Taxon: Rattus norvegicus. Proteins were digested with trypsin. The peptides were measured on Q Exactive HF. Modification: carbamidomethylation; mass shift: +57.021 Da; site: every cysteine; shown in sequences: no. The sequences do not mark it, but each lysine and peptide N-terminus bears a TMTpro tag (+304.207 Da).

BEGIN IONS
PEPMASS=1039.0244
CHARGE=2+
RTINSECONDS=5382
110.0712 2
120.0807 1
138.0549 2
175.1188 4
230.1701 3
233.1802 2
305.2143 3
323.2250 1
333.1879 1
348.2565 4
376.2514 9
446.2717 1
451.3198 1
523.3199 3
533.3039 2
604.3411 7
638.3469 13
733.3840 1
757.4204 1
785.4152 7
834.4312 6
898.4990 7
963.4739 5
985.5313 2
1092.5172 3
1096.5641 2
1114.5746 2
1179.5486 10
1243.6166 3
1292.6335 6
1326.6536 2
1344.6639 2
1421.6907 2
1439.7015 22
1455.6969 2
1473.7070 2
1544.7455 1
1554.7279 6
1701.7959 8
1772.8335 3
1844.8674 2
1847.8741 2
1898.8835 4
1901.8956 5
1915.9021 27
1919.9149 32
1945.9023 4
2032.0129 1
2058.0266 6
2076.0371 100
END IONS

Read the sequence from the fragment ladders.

Precursor m/z 1039.0244 at 2+ works out to 2076.034 Da neutral mass.

The y series goes from the C-terminus, and its starting value is water plus a proton (19.018):
y1 175.1188: +156.1010 = R
y3 333.1879: +158.0691 = possibly A + S, or G + T
y4 446.2717: +113.0838 = L/I
y5 533.3039: +87.0322 = S
y6 604.3411: +71.0372 = A
y7 733.3840: +129.0429 = E
y8 834.4312: +101.0472 = T
y9 963.4739: +129.0427 = E
y10 1092.5172: +129.0433 = E
y11 1179.5486: +87.0314 = S
y12 1292.6335: +113.0849 = L/I
y13 1439.7015: +147.0680 = F
y14 1554.7279: +115.0264 = D
y15 1701.7959: +147.0680 = F
From the last y ion up to MH+: 375.25 = A with the terminal +304.21

We read the b series from the N-terminus, starting from a proton (1.007):
b1 376.2514: +375.2441 = A with the terminal +304.21
b2 523.3199: +147.0685 = F
b3 638.3469: +115.0270 = D
b4 785.4152: +147.0683 = F
b5 898.4990: +113.0838 = L/I
b6 985.5313: +87.0323 = S
b7 1114.5746: +129.0433 = E
b8 1243.6166: +129.0420 = E
b9 1344.6639: +101.0473 = T
b10 1473.7070: +129.0431 = E
b11 1544.7455: +71.0385 = A

The steps fix AFDFLSEETEASL<158.0691>R, where a mass stands for residues that they leave open. I and L are not distinguished.

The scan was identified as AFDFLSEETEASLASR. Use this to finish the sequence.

158.0691 Da is AS, whose residues add up to 158.069.
The peptide's calculated mass is 2076.034 Da.

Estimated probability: 99%
Annotated peaks:
  175.1188 y1 +R
  333.1879 y3 +AS
  446.2717 y4 +L
  533.3039 y5 +S
  604.3411 y6 +A
  733.3840 y7 +E
  834.4312 y8 +T
  963.4739 y9 +E
  1092.5172 y10 +E
  1179.5486 y11 +S
  1292.6335 y12 +L
  1439.7015 y13 +F
  1554.7279 y14 +D
  1701.7959 y15 +F
  376.2514 b1 +A
  523.3199 b2 +F
  638.3469 b3 +D
  785.4152 b4 +F
  898.4990 b5 +L
  985.5313 b6 +S
  1114.5746 b7 +E
  1243.6166 b8 +E
  1344.6639 b9 +T
  1473.7070 b10 +E
  1544.7455 b11 +A
  1421.6907 y13-H2O
  1096.5641 b7-H2O
  1326.6536 b9-H2O
  1455.6969 b10-H2O
  348.2565 a1
  757.4204 a4
  120.0807 imm F
  305.2143 cleaved tag